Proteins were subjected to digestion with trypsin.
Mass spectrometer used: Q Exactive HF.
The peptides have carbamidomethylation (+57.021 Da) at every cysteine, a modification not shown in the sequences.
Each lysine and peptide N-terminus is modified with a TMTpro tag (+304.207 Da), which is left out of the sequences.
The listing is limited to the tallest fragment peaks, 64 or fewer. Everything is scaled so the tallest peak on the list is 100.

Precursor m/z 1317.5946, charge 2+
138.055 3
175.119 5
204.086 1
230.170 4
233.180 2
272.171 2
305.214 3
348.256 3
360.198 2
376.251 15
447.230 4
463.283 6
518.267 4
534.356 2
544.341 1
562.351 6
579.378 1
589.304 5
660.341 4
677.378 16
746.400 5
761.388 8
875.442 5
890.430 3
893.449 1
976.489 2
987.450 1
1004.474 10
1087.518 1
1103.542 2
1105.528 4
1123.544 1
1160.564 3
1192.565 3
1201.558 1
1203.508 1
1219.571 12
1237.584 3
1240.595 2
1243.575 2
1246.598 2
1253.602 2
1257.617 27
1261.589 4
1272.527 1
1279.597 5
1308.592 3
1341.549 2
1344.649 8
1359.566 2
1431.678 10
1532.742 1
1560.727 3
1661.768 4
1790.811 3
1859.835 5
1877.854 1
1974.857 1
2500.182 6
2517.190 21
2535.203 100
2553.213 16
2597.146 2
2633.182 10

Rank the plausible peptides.
ASVDS[Phospho]ETESSPGVNETAAASGQR (98%)

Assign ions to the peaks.
* 1257.617 = y13
* 677.378 = b4
* 376.251 = b1
* 1431.678 = y15
* 1004.474 = y10
* 1344.649 = y14
* 761.388 = y8
* 463.283 = b2
* 562.351 = b3
* 175.119 = y1
* 875.442 = b6-H3PO4
* 746.400 = b5-H3PO4
* 589.304 = y6
* 1279.597 = b10-H3PO4
* 1859.835 = y19-H3PO4
* 660.341 = y7
* 1661.768 = y17
* 447.230 = y4
* 518.267 = y5
* 1105.528 = b8-H3PO4
* 1560.727 = y16
* 890.430 = y9
* 1790.811 = y18
* 1308.592 = prec-H2O 2+
* 348.256 = a1
* 1192.565 = b9-H3PO4
* 305.214 = tag ion
* 1160.564 = y12
* 534.356 = a3
* 360.198 = y3
* 1359.566 = b10-H2O
* 976.489 = b7-H3PO4
* 1103.542 = y11
* 1240.595 = y13-NH3
* 1203.508 = b8
* 1974.857 = b16
* 987.450 = y10-NH3
* 1532.742 = b13-H3PO4
* 544.341 = b3-H2O
* 1272.527 = b9-H2O

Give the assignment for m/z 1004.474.
m/z 1004.474 is y10: the last 10 residues (NETAAASGQR), charge 1+.

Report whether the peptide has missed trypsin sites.
Count: 0.

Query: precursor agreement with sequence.
Theoretical m/z 1317.5962; mass error -1.2 ppm.